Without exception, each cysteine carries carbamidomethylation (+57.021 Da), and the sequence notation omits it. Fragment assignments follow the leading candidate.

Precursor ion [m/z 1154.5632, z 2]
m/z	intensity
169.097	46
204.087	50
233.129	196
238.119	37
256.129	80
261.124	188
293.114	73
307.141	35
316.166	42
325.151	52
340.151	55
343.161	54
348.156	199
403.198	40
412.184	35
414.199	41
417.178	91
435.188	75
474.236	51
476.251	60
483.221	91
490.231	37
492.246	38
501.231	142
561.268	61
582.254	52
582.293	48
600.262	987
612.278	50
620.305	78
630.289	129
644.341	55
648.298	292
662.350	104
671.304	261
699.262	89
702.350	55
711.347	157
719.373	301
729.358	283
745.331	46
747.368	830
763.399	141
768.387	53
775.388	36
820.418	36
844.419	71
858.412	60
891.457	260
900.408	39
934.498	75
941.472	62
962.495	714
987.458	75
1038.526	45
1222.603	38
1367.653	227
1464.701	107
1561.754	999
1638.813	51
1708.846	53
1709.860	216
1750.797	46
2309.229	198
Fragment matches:
169.097  int(PA)
233.129  int(PY-CO)
238.119  int(PAS-H2O)
256.129  int(PAS)
261.124  int(PY)
316.166  b3
340.151  y3
343.161  int(PASS)
348.156  int(PYS)
403.198  b4
435.188  int(PYSS)
476.251  int(PPPPS)
490.231  b5
501.231  int(PASSSA)
582.254  y5-H2O
600.262  y5
620.305  a7
630.289  b7-H2O
648.298  b7
671.304  y6
719.373  a8
729.358  b8-H2O
747.368  b8
844.419  b9
900.408  y9
941.472  b10
1038.526  b11
1222.603  b13
1367.653  y14
1464.701  y15
1561.754  y16
1708.846  b19
Ranking:
1. FPASSSAVPPPPSSVTGAAPYSSF - 0.98
Formula: C106H154N24O34
Calculated monoisotopic mass: 2307.1059 Da
Explained intensity: 66%
Backbone bonds with an ion: 13 of 23
Taxon: Homo sapiens
Precursor neutral mass: 2307.112 Da
Order not fixed by the main ion series: F1-A3, S6-A7, P12-S13, S14-V15, T16-A18, P20-Y21, S22-F24

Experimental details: Sample organism: Homo sapiens. No digest: the peptides were measured without adding a protease. MS instrument: Q Exactive HF.